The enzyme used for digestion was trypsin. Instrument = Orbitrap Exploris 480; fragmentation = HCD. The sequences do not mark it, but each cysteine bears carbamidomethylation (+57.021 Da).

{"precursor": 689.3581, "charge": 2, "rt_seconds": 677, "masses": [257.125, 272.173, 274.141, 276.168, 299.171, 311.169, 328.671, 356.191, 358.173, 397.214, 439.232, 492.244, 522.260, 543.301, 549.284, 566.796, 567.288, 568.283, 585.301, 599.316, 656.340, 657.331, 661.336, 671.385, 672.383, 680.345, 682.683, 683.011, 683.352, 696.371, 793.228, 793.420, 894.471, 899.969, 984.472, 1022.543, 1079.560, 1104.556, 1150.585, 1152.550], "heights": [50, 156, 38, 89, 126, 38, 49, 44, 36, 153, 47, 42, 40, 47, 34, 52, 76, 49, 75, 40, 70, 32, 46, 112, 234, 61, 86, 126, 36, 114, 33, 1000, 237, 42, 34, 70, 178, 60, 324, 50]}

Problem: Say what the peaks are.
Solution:
  272.173 y2
  599.316 y5
  696.371 y6
  793.420 y7
  397.214 y7++
  894.471 y8
  1022.543 y9
  1079.560 y10
  1150.585 y11
  299.171 b3
  356.191 b4
  585.301 b6
  439.232 y8-NH3++
  566.796 y11-H2O++
  567.288 b6-H2O
  568.283 b6-NH3
  680.345 p-H2O++
  257.125 internal-QAG
  358.173 internal-AGQT
  522.260 internal-PPPTE

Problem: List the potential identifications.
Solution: VQAGQTPPPTEPR
Probability correct: 99%
Next best: none

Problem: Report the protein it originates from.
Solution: Uncharacterized protein (MXAN_0475, Q1DF28), residues 89 to 101.